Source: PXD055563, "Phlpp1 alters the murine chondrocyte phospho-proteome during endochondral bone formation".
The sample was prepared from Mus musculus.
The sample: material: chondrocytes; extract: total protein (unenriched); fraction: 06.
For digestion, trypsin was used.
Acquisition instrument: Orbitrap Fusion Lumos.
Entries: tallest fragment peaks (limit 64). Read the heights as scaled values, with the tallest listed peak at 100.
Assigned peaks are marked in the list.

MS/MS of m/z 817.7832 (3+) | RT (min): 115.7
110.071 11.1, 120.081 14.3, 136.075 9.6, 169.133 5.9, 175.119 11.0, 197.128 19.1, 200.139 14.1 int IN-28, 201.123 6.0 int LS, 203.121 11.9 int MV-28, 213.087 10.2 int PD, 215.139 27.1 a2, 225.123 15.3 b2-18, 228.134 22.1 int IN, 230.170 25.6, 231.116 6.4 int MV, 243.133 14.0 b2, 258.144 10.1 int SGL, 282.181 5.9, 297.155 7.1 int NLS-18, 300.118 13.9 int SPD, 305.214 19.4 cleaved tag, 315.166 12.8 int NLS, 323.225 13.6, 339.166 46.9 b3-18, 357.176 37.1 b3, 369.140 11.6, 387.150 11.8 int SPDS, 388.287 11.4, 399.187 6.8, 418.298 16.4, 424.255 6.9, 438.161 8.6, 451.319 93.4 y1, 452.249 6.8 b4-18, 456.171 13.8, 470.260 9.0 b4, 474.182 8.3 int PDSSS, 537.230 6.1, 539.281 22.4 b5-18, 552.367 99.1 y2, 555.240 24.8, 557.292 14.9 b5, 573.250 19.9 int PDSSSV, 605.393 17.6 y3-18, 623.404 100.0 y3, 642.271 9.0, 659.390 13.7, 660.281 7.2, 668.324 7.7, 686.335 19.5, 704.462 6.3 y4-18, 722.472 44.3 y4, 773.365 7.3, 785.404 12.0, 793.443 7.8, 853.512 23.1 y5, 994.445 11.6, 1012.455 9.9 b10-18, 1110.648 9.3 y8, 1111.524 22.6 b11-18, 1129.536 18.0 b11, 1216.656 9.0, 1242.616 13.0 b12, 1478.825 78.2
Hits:
1. EINLSPDSSSVIVSGLMVATK[TMTpro]: 0.99
Modified residues: a TMTpro tag on K21
Theoretical neutral mass: 2450.3263 Da
Backbone bonds with an ion: 12 of 20
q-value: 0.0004
Protein match: Fibronectin (Fn1, P11276)
Position in protein: 1857-1877
Protein's organism: Mus musculus
Observed mass: 2450.328 Da
Residues whose order the peaks leave open: E1-I2, P6-V11, S14-L16